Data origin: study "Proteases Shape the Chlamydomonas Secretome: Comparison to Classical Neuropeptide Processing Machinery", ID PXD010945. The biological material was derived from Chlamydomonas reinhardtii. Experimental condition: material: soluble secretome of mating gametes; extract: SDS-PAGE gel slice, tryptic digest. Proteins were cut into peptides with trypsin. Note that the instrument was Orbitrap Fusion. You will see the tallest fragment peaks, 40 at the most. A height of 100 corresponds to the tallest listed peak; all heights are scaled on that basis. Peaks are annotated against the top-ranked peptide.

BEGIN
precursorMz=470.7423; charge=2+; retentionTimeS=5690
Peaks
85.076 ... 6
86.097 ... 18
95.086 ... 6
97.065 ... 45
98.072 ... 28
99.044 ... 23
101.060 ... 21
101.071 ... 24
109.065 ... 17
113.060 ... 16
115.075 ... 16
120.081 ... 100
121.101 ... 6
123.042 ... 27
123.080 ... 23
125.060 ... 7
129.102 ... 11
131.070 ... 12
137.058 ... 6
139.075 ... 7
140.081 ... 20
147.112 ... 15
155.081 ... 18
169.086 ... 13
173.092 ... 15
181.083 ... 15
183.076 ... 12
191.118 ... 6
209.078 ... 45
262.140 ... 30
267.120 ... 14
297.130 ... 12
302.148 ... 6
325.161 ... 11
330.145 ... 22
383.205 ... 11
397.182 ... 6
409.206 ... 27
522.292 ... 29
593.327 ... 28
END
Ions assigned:
ion	m/z
y1 +K	147.11
y2 +D	262.14
y3 +F	409.21
y4 +L	522.29
y5 +A	593.33
y1-H2O	129.10
b2-H2O	183.08
b3-H2O	330.15
a2	173.09
imm L/I	86.10
imm F	120.08
Possible identities:
1. EAFALFDK [confident]
Modified residues: none; Monoisotopic mass: 939.4702 Da; Mass error: -0.1 ppm; Share of listed intensity explained: 40%; Protein's organism: Chlamydomonas reinhardtii